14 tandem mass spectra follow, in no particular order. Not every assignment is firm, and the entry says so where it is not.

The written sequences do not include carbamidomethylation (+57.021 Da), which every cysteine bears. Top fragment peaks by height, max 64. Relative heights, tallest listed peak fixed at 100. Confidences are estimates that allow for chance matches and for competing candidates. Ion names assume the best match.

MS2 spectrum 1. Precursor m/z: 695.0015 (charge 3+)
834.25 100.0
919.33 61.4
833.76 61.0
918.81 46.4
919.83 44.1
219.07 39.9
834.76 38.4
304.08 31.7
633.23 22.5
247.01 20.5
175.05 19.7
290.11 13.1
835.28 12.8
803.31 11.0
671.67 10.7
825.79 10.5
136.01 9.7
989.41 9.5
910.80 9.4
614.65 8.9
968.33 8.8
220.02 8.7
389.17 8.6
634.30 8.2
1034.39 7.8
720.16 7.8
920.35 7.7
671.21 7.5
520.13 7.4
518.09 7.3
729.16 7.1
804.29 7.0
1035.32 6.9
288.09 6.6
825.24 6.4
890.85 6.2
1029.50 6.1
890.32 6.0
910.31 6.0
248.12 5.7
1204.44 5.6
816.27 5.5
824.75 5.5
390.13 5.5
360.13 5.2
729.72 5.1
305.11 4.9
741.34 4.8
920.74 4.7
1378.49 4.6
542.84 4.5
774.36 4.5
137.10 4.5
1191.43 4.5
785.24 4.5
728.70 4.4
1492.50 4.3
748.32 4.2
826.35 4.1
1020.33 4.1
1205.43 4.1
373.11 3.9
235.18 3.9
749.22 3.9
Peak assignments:
175.05 y1
290.11 y2
520.13 y4
633.23 y5
748.32 y6
835.28 y7
671.67 y11++
728.70 y12++
785.24 y13++
834.25 y14++
890.85 y15++
919.33 y16++
968.33 y17++
247.01 b2
304.08 b3
219.07 a2
389.17 a4
634.30 y5 isotope
Sequences that fit: {"FVGLPIDEINQSDLTEDR with a sodium ion in place of a proton (+21.982 Da); the site is not settled": "very likely, 90%"}

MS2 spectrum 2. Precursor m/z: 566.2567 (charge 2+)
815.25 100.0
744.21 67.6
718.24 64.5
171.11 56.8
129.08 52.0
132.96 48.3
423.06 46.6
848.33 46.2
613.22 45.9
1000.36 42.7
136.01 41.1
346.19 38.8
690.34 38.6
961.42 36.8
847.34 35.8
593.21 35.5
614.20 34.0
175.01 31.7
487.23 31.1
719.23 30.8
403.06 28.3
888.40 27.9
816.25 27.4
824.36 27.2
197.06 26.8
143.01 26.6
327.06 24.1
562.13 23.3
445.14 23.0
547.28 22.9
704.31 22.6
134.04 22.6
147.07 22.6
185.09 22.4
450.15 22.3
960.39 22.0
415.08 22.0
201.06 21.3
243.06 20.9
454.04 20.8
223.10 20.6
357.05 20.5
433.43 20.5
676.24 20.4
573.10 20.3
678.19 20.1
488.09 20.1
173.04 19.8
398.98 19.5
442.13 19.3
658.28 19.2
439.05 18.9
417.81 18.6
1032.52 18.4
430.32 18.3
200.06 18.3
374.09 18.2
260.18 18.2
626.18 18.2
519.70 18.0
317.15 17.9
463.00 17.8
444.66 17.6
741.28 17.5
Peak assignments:
175.01 y1
450.15 y3
613.22 y4
744.21 y5
815.25 y6
1000.36 y8
317.15 b3
136.01 Imm-Y
816.25 y6 isotope
Sequences that fit: {"MGQAMYFQR": "near certain, 99%"}

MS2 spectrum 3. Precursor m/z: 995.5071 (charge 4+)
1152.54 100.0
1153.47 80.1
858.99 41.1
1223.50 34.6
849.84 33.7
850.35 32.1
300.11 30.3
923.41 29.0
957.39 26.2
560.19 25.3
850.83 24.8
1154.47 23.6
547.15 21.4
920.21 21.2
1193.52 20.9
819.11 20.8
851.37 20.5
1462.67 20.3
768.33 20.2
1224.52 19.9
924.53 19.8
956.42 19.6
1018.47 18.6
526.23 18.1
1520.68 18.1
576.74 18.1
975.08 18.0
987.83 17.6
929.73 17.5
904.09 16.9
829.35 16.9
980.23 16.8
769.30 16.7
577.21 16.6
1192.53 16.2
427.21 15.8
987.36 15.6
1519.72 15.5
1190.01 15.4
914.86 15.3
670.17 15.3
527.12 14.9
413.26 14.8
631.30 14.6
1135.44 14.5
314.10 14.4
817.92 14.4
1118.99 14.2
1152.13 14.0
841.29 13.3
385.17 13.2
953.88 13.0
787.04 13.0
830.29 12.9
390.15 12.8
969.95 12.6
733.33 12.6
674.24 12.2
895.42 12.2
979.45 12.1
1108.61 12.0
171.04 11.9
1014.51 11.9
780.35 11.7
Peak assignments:
390.15 y3
560.19 y5
631.30 y6
768.33 y7
956.42 y9
1152.54 y11
576.74 y11++
1223.50 y12
849.84 y16++
987.83 y19++
171.04 b2
300.11 b3
413.26 b4
526.23 b5
923.41 b8
1192.53 b11
953.88 b17++
1462.67 b27++
385.17 a4 or y7++
924.53 b8 isotope
1153.47 y11 isotope
1224.52 y12 isotope
Sequences that fit: {"VAEIIIQRPGDSPIQQCVSTSPSYQAPVSTHAGINTR via the M+1 peak": "long shot, 30%", "VAEIIIQ[+0.9840]RPGDSPIQQCVSTSPSYQAPVSTHAGINTR": "long shot, 20%", "VAEIIIQRPGDSPIQ[+0.9840]QCVSTSPSYQAPVSTHAGINTR": "long shot, 10%", "VAEIIIQRPGDSPIQQ[+0.9840]CVSTSPSYQAPVSTHAGINTR": "long shot, 10%"}

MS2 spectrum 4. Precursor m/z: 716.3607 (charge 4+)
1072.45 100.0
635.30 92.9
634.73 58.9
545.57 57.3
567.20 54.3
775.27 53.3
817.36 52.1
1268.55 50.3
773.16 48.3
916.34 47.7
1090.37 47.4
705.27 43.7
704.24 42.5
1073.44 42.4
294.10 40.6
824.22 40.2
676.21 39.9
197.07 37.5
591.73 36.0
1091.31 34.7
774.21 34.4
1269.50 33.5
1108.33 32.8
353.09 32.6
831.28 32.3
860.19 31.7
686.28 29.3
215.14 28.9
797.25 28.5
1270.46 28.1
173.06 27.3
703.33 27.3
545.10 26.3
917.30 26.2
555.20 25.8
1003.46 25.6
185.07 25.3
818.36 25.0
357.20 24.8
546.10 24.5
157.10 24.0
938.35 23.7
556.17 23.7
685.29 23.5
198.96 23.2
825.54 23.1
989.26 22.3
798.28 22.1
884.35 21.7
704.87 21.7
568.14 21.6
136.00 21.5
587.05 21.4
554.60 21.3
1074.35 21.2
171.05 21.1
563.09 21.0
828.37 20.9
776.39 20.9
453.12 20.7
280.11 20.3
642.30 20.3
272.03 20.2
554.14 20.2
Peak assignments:
294.10 y2
567.20 y5
704.24 y6
817.36 y7
916.34 y8
1072.45 y10
1268.55 y12
634.73 y12++
685.29 y13++
828.37 y16++
353.09 b3
587.05 b5
773.16 b7
860.19 b8
1108.33 b10
554.60 b10++
797.25 b15++
686.28 y6-H2O
198.96 b2-NH3
989.26 b9-H2O
1090.37 b10-H2O
568.14 y5 isotope
818.36 y7 isotope
917.30 y8 isotope
1073.44 y10 isotope
1091.31 b10-H2O isotope
1269.50 y12 isotope
Sequences that fit: {"NTHSM[+15.9949]ADSFTVAITTPVGVVIHTGDFK via the M+1 peak": "near certain, 99%"}

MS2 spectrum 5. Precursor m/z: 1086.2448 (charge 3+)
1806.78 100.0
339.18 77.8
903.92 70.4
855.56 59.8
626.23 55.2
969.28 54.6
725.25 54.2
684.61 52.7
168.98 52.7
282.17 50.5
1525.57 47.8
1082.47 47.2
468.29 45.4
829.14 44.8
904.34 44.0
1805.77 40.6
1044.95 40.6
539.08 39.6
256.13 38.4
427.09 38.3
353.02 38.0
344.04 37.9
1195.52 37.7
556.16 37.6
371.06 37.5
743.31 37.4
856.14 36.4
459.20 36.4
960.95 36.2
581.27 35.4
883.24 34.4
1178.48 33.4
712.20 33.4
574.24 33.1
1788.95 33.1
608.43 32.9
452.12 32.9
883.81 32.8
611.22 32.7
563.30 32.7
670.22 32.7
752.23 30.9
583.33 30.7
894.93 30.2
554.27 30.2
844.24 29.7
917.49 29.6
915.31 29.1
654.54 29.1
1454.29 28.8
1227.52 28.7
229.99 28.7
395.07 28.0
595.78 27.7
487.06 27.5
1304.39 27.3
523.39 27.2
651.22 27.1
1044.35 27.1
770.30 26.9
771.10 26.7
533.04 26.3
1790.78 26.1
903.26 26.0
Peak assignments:
539.08 y4
626.23 y5
371.06 y6++
969.28 y8
1082.47 y9
1195.52 y10
1805.77 y16
903.92 y16++
1044.35 y19++
574.24 b6
395.07 b8++
256.13 y2-H2O
556.16 b6-H2O
770.30 b8-H2O
Sequences that fit: {"N[+0.9840]GATQTLTVIGLPAIPALAEELINNDSHQVR": "toss-up, 50%", "NGATQ[+0.9840]TLTVIGLPAIPALAEELINNDSHQVR": "long shot, 25%"}
Too few site-determining ions to place the modification firmly.

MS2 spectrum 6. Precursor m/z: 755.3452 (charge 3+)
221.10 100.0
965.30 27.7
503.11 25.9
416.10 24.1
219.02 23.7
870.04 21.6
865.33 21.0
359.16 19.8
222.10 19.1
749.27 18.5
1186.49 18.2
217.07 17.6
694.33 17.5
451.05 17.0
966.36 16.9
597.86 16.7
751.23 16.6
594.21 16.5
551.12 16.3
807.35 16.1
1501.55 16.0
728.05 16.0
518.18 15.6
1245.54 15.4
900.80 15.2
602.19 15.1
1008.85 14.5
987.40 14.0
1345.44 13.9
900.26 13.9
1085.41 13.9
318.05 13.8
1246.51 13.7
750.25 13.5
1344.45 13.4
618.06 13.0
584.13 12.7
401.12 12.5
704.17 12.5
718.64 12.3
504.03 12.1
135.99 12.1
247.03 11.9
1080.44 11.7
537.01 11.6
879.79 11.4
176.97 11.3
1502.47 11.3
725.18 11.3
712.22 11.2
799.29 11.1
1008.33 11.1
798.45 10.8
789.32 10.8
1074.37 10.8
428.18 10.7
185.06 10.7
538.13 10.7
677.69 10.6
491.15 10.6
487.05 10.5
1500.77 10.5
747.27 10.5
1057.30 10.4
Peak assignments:
359.16 y3
416.10 y4
503.11 y5
602.19 y6
749.27 y7
987.40 y9
551.12 y10++
1344.45 y12
1500.77 y14
751.23 y14++
807.35 y15++
865.33 y16++
900.80 y17++
965.30 y18++
1008.85 y19++
584.13 y6-H2O
798.45 y15-H2O++
318.05 b3-H2O
221.10 a2
518.18 b10++ or b5-H2O
1345.44 y12 isotope
Sequences that fit: {"TFSEADLGVDEITDFVSGPDK + a sodium ion in place of a proton (+21.982 Da) (site open)": "very likely, 90%"}

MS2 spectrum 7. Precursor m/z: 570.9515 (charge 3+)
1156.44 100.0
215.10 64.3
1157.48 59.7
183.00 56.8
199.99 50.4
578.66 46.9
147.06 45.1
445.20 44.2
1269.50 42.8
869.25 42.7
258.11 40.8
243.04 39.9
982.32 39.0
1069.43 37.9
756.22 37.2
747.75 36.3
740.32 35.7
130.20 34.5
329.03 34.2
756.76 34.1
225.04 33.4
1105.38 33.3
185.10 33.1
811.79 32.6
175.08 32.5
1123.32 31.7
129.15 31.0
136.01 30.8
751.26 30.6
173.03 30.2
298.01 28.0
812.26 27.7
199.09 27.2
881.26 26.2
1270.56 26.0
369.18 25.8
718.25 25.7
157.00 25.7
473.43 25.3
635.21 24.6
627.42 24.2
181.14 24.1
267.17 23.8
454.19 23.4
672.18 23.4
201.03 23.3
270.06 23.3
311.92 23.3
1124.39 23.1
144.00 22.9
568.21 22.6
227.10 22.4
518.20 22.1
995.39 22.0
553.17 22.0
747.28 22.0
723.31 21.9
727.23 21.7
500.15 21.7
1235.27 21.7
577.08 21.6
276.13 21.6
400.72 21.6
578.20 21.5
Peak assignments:
147.06 y1
276.13 y2
518.20 y4
718.25 y6
869.25 y7
982.32 y8
1069.43 y9
1156.44 y10
578.66 y10++
1269.50 y11
635.21 y11++
756.22 y13++
199.99 b2
329.03 b3
500.15 y4-H2O
747.28 y13-H2O++
183.00 b2-NH3
1157.48 y10 isotope
1270.56 y11 isotope
Sequences that fit: {"AQEIISSIEAEEIEK + a sodium ion in place of a proton (+21.982 Da) (site open)": "very likely, 90%"}

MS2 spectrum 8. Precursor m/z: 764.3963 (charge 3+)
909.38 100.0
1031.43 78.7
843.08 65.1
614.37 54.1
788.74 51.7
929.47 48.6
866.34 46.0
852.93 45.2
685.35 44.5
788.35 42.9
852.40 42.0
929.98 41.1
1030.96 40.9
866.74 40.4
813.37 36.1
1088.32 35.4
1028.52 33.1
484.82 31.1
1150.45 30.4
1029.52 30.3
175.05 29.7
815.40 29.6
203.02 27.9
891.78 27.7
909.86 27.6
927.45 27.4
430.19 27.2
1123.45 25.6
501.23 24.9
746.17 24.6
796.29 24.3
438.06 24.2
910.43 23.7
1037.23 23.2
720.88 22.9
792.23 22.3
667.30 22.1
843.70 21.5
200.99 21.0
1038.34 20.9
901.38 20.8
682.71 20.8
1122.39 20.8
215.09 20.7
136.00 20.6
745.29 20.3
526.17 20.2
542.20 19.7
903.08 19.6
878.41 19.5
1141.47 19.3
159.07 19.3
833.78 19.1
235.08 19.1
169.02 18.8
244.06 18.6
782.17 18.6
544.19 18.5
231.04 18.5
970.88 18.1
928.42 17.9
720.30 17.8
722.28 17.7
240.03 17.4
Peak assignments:
175.05 y1
430.19 y4
614.37 y6
685.35 y7
813.37 y8
927.45 y9
1028.52 y10
1141.47 y11
720.30 y14++
788.74 y15++
852.93 y17++
909.86 y18++
1031.43 y20++
231.04 b2
1037.23 b10
1150.45 b11
682.71 b13++
203.02 a2
159.07 Imm-W
928.42 y9 isotope
Sequences that fit: {"TEGWNGADLALLTNQAALAAIR plus a sodium ion in place of a proton (+21.982 Da), site not determined": "very likely, 90%"}

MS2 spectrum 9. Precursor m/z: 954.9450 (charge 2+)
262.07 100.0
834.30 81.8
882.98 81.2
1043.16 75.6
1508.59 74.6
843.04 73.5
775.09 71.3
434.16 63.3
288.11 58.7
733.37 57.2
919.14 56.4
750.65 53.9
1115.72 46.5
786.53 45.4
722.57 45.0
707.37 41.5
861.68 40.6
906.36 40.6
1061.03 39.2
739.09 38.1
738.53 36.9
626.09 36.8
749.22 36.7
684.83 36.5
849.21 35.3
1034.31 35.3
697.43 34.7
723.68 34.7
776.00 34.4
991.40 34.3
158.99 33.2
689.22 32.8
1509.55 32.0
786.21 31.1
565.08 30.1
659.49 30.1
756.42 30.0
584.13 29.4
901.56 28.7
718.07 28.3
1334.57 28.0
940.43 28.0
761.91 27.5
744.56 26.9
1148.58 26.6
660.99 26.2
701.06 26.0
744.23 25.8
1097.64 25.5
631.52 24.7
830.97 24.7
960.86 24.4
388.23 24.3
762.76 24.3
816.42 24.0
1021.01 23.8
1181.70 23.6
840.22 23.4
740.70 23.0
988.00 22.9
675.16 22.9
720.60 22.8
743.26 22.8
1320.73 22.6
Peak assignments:
262.07 y2
434.16 y4
733.37 y7
834.30 y8
1034.31 y10
1148.58 y11
1334.57 y13
1508.59 y15
158.99 b2
288.11 b3
816.42 y8-H2O
743.26 b8-H2O
744.23 b8-NH3
1509.55 y15 isotope
Sequences that fit: {"TGEISSEGNSITEGIGN[+0.9840]SR": "near certain, 98%"}

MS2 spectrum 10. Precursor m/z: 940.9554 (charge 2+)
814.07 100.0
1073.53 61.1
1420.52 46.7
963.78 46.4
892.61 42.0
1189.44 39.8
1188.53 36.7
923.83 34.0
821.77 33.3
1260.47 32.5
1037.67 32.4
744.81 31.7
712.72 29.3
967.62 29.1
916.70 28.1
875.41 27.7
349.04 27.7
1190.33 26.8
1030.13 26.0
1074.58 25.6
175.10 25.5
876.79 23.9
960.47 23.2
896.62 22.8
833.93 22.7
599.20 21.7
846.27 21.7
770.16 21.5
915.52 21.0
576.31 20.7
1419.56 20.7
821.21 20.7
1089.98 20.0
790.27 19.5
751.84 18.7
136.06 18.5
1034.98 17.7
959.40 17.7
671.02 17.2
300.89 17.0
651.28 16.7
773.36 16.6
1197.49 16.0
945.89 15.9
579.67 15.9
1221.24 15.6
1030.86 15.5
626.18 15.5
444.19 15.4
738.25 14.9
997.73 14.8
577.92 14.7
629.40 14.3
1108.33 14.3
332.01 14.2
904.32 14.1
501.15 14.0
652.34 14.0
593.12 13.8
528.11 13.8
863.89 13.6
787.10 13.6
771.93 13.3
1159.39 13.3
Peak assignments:
175.10 y1
599.20 y5
846.27 y7
959.40 y8
1073.53 y9
1188.53 y10
1419.56 y12
876.79 y15++
349.04 b3
332.01 b3-NH3
444.19 b4-H2O
790.27 b7-H2O
904.32 b8-H2O
136.06 Imm-Y
1074.58 y9 isotope
Sequences that fit: {"QGYLCAN[+0.9840]NISCITPIR": "toss-up, 50%", "QGYLCANN[+0.9840]ISCITPIR": "toss-up, 45%"}
Too few site-determining ions to place the modification firmly.

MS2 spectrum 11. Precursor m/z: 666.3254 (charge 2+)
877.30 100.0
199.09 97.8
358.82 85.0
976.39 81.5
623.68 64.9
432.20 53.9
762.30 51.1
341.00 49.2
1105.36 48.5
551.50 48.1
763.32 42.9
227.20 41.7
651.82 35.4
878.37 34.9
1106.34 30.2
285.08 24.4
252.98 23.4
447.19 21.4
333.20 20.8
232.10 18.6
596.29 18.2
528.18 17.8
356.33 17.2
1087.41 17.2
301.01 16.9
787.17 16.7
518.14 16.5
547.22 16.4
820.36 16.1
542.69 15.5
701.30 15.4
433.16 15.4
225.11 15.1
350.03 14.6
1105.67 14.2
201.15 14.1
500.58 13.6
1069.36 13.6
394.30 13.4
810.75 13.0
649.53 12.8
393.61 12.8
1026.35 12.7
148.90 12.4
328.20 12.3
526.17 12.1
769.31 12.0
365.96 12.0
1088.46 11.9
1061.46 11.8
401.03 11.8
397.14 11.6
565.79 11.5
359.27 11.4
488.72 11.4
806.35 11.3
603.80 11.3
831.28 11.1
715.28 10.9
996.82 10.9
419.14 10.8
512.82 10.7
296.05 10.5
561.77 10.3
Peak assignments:
232.10 y2
432.20 y4
547.22 y5
762.30 y7
877.30 y8
976.39 y9
488.72 y9++
1105.36 y10
227.20 b2
356.33 b3
1087.41 y10-H2O
199.09 a2
328.20 a3
433.16 y4 isotope
878.37 y8 isotope
Sequences that fit: {"IIEVN[+0.9840]NTDAEGR": "likely, 65%", "IIEVNN[+0.9840]TDAEGR": "long shot, 25%"}
Too few site-determining ions to place the modification firmly.

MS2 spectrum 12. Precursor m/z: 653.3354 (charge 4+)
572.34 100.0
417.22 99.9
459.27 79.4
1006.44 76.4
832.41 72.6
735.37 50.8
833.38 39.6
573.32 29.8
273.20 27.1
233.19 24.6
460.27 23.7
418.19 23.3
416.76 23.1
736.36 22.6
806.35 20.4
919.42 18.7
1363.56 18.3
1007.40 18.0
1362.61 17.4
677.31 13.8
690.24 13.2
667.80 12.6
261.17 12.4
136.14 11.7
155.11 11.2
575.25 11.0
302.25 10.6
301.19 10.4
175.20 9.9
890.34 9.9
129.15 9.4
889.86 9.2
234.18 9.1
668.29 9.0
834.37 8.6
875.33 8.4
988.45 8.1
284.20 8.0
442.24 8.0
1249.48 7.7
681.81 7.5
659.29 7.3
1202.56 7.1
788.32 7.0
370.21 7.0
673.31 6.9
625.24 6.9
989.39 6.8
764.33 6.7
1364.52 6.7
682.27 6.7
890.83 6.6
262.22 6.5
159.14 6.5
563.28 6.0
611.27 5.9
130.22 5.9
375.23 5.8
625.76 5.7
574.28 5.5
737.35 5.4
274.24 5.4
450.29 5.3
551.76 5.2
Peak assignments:
175.20 y1
459.27 y4
572.34 y5
735.37 y6
832.41 y7
416.76 y7++
575.25 b5
690.24 b6
875.33 b8
988.45 b9
551.76 b10++
1249.48 b11
1362.61 b12
682.27 b12++
890.34 b16++
136.14 Imm-Y
573.32 y5 isotope
736.36 y6 isotope
833.38 y7 isotope
1363.56 b12 isotope
Sequences that fit: {"KTETDN[+0.9840]GKINFIPGFDPYIGNIR": "very likely, 95%"}

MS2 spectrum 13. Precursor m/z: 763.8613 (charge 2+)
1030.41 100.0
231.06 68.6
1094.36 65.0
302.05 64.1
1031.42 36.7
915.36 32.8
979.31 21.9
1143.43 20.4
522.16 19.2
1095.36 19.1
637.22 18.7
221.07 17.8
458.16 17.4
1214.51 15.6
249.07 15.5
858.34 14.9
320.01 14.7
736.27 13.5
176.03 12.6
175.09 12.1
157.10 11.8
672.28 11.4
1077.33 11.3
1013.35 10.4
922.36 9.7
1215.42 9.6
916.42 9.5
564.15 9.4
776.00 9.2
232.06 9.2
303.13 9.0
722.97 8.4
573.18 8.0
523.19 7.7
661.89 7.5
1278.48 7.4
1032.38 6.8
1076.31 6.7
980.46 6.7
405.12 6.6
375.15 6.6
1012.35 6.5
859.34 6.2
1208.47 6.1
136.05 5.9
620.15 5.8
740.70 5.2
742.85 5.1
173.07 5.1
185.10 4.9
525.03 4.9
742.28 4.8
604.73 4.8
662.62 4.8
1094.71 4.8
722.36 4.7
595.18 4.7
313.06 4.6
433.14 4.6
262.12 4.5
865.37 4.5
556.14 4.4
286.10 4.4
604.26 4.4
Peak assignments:
175.09 y1
262.12 y2
375.15 y3
522.16 y4
637.22 y5
736.27 y6
865.37 y7
922.36 y8
979.31 y9
1094.36 y10
604.26 y11++
1278.48 y12
249.07 b2
320.01 b3
433.14 b4
157.10 y1-H2O
620.15 y5-NH3
1076.31 y10-H2O
1077.33 y10-NH3
595.18 y11-H2O++
231.06 b2-H2O
302.05 b3-H2O
221.07 a2
405.12 a4
523.19 y4 isotope
980.46 y9 isotope
Sequences that fit: {"FTALN[+0.9840]GGEVDM[+15.9949]LSR": "very likely, 90%"}

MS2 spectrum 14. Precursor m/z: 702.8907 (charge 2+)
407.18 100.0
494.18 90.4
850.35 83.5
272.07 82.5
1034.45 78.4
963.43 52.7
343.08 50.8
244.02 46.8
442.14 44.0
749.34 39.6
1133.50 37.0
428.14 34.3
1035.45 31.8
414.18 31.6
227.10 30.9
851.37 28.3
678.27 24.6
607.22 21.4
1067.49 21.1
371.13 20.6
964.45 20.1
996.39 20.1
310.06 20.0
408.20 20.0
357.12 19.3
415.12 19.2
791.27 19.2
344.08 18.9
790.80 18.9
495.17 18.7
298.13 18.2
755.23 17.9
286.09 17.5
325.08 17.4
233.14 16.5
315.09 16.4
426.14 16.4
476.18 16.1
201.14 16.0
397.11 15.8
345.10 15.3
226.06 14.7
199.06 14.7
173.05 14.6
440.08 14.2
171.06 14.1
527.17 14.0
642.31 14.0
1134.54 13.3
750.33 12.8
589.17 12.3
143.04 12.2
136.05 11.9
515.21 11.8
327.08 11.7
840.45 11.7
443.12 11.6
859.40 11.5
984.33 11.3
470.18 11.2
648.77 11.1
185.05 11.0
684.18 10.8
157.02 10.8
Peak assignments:
310.06 y2
407.18 y3
494.18 y4
607.22 y5
678.27 y6
749.34 y7
850.35 y8
963.43 y9
1034.45 y10
1133.50 y11
173.05 b2
272.07 b3
371.13 b4
442.14 b5
476.18 y4-H2O
244.02 a3
343.08 a4
527.17 a6
1067.49 a12
136.05 Imm-Y
408.20 y3 isotope
443.12 b5 isotope
495.17 y4 isotope
750.33 y7 isotope
851.37 y8 isotope
964.45 y9 isotope
1035.45 y10 isotope
1134.54 y11 isotope
Sequences that fit: {"N[+0.9840]GVVAITAAISPYK": "near certain, 98%"}

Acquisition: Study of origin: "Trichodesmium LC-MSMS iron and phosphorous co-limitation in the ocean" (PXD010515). Material from Trichodesmium erythraeum IMS101 was analysed. Experimental condition: strain: IMS101. Proteins were subjected to digestion with trypsin. The spectra were recorded on Orbitrap Fusion. The fragment scans are low resolution (about ±0.5 m/z).